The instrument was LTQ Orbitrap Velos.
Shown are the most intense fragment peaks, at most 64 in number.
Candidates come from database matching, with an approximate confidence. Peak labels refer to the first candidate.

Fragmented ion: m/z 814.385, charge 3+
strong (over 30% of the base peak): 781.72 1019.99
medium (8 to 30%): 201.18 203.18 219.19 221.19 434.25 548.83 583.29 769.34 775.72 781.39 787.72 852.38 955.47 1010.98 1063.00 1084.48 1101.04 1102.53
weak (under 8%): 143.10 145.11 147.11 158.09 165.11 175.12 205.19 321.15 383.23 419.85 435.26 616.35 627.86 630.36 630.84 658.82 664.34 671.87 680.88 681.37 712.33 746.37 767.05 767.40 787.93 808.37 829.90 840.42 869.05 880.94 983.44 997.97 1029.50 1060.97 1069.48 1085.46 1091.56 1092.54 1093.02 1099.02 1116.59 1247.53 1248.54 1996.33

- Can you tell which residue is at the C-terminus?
  The residue is arginine (R).

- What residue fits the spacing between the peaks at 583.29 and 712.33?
  For a gap of 129.04, the match is glutamate (E), with residue mass 129.04.

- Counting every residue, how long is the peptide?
  Length: 15 residues.

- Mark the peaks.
  175.12: y1
583.29: y5
712.33: y6
769.34: y7
434.25: b1
664.34: b3
548.83: b4++
630.36: b5++
680.88: b6++
158.09: y1-NH3
321.15: y2-NH3
852.38: y8-H3PO4
983.44: y9-H3PO4
1084.48: y10-H3PO4
1247.53: y11-H3PO4
840.42: y12-H3PO4++
955.47: y14-H3PO4++
671.87: b6-H2O++
787.93: b8-H3PO4++
880.94: b10-H3PO4++
781.72: precursor-H3PO4+++
808.37: precursor-H2O+++
435.26: b1 13C
681.37: b6++ 13C
1085.46: y10-H3PO4 13C
1248.54: y11-H3PO4 13C

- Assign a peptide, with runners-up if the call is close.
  {"[+304.2054]-ETEK[+304.2054]YTMT[+79.9663]GETGSYR": "fairly high, 95%"}

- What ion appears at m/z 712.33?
  m/z 712.33 is labelled y6, which refers to the last 6 residues (ETGSYR), charge 1+.

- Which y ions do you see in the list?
  y1, y5, y6 and y7.

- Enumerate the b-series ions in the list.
  b1, b3, b4, b5 and b6.